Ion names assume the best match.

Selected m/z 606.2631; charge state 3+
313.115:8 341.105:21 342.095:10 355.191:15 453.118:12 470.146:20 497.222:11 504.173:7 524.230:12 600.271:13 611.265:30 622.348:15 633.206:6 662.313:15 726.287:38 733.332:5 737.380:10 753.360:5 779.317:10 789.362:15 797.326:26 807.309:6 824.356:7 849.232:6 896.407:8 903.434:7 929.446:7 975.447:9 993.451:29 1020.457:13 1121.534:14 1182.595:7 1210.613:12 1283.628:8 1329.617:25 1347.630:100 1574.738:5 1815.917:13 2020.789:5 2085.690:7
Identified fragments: 524.230 (y(4)), 611.265 (y(5)), 726.287 (y(6)), 797.326 (y(7)), 896.407 (y(8)), 993.451 (y(9)), 497.222 (y(9)^2+), 1121.534 (y(10)), 1347.630 (y(12)), 341.105 (b(3)), 470.146 (b(4)), 1020.457 (b(9)), 733.332 (y(7)-64), 779.317 (y(7)-18), 929.446 (y(9)-64), 975.447 (y(9)-18), 1283.628 (y(12)-64), 1329.617 (y(12)-18), 453.118 (b(4)-17), 807.309 (b(7)-17), 313.115 (a(3)), 355.191 (internal-PEK), 622.348 (internal-PEKPVA)
Peptide candidates: {"(-17.03)-QDNEPEKPVADSETKM(+15.99)": 0.99}
Modified residues: cyclisation to pyroglutamate on the N-terminus and oxidation on M16 | Protein match: Excitatory amino acid transporter 1 (Slc1a3, P24942) | Protein positions: 528-543 | Taxon: Rattus norvegicus | Residues the ladder does not order: Q1-N3, P5-E6, E13-M16

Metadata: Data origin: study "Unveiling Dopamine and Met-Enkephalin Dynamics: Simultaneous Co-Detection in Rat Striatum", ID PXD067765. This one is from Rattus norvegicus. The sample: material: striatal slice releasate; extract: C18 microbead capture. The peptides were analyzed without enzymatic digestion. Analysis was carried out on timsTOF Pro 2.